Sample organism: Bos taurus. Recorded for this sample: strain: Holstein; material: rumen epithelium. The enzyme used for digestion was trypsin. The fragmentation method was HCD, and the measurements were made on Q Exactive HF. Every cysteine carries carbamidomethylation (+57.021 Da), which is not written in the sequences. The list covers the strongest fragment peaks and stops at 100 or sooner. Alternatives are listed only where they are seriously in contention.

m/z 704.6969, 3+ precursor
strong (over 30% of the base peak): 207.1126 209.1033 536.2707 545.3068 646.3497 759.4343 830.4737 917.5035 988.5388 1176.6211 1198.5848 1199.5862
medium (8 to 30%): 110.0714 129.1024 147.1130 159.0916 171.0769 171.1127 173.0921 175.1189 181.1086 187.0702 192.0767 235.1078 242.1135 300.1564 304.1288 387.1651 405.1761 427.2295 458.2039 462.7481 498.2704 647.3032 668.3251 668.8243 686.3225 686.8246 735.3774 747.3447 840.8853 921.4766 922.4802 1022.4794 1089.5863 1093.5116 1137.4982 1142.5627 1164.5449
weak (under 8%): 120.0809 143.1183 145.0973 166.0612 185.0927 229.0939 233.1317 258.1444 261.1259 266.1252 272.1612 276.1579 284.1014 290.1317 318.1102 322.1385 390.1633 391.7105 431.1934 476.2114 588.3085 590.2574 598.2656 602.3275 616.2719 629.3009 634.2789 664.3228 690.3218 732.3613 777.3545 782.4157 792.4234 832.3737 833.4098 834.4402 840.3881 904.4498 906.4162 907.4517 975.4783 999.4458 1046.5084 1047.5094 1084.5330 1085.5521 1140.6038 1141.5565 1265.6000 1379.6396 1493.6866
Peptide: LAQQQAAAAAAAAAATNQQGSAK, probability 90%
Calculated monoisotopic mass: 2111.0719 Da | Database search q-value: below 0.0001 | From protein: F-box-like/WD repeat-containing protein TBL1XR1 (TBL1XR1, A0A3Q1LYN1) | Position in protein: 96-118 | Measured neutral mass: 2111.069 Da | Order not shown by the fragments: L1-A8, N17-A22
Fragment annotation: 129.1024: y1-H2O, 147.1130: y1, 173.0921: y4-NH3++, 732.3613: y7, 782.4157: b8, 833.4098: y8, 904.4498: y9, 907.4517: b10-NH3, 975.4783: y10, 1046.5084: y11, 1047.5094: y11 isotope